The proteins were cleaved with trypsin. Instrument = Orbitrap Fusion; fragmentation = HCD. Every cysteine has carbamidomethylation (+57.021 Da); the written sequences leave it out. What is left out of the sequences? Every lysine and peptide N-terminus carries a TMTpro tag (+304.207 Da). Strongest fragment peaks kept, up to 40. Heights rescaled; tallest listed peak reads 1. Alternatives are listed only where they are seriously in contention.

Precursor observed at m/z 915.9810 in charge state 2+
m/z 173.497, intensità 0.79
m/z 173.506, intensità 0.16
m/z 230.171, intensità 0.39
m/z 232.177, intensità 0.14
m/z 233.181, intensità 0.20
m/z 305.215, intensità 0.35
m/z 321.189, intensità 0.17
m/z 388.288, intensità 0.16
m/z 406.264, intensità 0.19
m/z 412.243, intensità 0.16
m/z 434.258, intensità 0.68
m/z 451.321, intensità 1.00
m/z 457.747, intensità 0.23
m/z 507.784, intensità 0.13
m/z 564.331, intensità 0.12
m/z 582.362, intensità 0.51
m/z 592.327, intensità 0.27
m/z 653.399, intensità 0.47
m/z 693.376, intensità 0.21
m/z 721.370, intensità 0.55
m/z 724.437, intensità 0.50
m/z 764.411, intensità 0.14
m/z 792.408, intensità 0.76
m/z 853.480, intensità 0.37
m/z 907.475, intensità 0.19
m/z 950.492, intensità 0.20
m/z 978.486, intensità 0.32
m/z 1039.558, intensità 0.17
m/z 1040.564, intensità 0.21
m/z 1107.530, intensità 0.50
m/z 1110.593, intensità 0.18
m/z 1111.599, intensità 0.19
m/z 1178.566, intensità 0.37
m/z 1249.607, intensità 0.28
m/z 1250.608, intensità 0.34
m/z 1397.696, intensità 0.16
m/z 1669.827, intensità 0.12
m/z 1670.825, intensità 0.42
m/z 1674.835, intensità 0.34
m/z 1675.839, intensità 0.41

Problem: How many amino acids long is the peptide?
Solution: Peptide length = 11 residues.

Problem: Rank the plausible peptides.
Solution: {"EGTEAWEAAMK": "confident"}

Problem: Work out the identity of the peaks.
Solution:
  305.22 tag ion
  406.26 a1+
  434.26 b1+
  451.32 y1+
  564.33 a3+
  582.36 y2+
  592.33 b3+
  653.40 y3+
  693.38 a4+
  721.37 b4+
  724.44 y4+
  764.41 a5+
  792.41 b5+
  853.48 y5+
  907.48 prec-NH3++
  950.49 a6+
  978.49 b6+
  1039.56 y6+
  1040.56 y6+ isotope
  1107.53 b7+
  1110.59 y7+
  1111.60 y7+ isotope
  1178.57 b8+
  1249.61 b9+
  1250.61 b9+ isotope
  1397.70 y10+

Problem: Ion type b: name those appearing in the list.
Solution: b1, b3, b4, b5, b6, b7, b8 and b9.

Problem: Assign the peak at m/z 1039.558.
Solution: m/z: 1039.558 | Ion: y6+ | Description: the last 6 residues (WEAAMK), charge 1+